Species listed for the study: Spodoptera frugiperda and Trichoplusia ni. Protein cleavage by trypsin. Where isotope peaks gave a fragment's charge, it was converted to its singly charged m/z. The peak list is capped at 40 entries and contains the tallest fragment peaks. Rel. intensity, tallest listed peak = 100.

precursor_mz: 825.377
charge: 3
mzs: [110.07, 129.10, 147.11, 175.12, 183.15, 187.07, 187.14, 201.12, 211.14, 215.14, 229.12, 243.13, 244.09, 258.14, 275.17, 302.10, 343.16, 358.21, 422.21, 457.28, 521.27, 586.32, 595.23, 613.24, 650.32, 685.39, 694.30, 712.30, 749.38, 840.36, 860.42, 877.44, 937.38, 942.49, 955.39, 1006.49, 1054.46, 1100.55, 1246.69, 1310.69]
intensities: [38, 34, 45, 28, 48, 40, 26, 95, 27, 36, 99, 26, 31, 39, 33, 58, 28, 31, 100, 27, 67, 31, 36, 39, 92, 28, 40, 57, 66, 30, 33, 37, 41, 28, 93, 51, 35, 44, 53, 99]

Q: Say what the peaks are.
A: [(147.11, "y1"), (275.17, "y2"), (422.21, "y3"), (521.27, "y4"), (650.32, "y5"), (749.38, "y6"), (877.44, "y7"), (1006.49, "y8"), (613.24, "b5"), (712.30, "b6"), (840.36, "b7"), (955.39, "b8"), (1054.46, "b9"), (129.10, "y1-H2O"), (258.14, "y2-NH3"), (358.21, "y3-CH4SO"), (457.28, "y4-CH4SO"), (586.32, "y5-CH4SO"), (685.39, "y6-CH4SO"), (860.42, "y7-NH3"), (942.49, "y8-CH4SO"), (595.23, "b5-H2O"), (694.30, "b6-H2O"), (937.38, "b8-H2O"), (187.07, "internal GE"), (201.12, "internal DL-CO"), (215.14, "internal LE-CO"), (229.12, "internal DL"), (243.13, "internal LE"), (244.09, "internal QD"), (302.10, "internal GED"), (343.16, "internal VQD"), (110.07, "H immonium")]

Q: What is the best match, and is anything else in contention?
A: EM(ox)HAQVQDVGEDLEQVEVM(ox)QK
Match confidence: very strong
Other candidates: none

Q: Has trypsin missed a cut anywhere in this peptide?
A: No missed sites.

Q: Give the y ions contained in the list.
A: y1, y2, y3, y4, y5, y6, y7 and y8.